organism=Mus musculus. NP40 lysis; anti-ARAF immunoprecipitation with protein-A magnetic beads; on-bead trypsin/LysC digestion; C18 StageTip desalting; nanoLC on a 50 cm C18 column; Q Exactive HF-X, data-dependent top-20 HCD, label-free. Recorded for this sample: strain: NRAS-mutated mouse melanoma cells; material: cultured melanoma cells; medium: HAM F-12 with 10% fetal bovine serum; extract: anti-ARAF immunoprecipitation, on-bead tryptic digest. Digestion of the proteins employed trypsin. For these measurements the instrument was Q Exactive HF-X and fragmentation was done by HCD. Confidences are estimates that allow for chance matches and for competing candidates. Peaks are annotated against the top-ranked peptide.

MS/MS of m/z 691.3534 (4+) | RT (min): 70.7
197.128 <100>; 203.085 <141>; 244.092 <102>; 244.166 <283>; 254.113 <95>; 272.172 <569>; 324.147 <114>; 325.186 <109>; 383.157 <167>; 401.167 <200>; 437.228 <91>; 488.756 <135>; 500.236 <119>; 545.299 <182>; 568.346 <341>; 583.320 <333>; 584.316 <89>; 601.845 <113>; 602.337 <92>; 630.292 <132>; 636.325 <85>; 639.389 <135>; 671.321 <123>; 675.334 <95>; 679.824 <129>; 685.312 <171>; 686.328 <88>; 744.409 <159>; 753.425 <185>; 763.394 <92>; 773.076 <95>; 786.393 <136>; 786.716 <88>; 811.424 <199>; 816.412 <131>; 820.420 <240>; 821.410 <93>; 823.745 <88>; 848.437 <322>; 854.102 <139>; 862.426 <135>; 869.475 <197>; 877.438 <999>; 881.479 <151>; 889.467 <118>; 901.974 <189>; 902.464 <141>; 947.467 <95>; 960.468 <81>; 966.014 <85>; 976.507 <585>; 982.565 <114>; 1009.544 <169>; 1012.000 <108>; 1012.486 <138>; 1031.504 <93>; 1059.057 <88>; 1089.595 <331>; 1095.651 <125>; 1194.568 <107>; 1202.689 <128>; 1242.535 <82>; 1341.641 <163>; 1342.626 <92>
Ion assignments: 244.17 is y2+ | 763.39 is y6+ | 820.42 is y7+ | 877.44 is y8+ | 976.51 is y9+ | 488.76 is y9++ | 1089.60 is y10+ | 545.30 is y10++ | 1202.69 is y11+ | 601.85 is y11++ | 744.41 is y14++ | 901.97 is y17++ | 966.01 is y18++ | 1009.54 is y19++ | 773.08 is y22+++ | 811.42 is y23+++ | 854.10 is y24+++ | 203.09 is b2+ | 244.09 is internal-QD
Best hit: AMQDAEVSKSDIGEVILVGGMTRMPK (high, 99%)
Elemental formula: C116H200N32O39S3
Theoretical neutral mass: 2761.3813 Da
Error: +1.2 ppm
Intensity explained: 40%
Bond coverage: 14 of 25
Source protein: Stress-70 protein, mitochondrial (Hspa9, P38647)
Position in protein: 369-394
Species: Mus musculus
Precursor neutral mass: 2761.384 Da
Probably co-isolated: IWHHTFYNELRVAPEEHPVLLTEAPLNPK/5 at m/z 690.97, with 437.23 is b3+ | 568.35 is y5+ | 675.33 is b5+ | 869.48 is y8+ | 1341.64 is b10+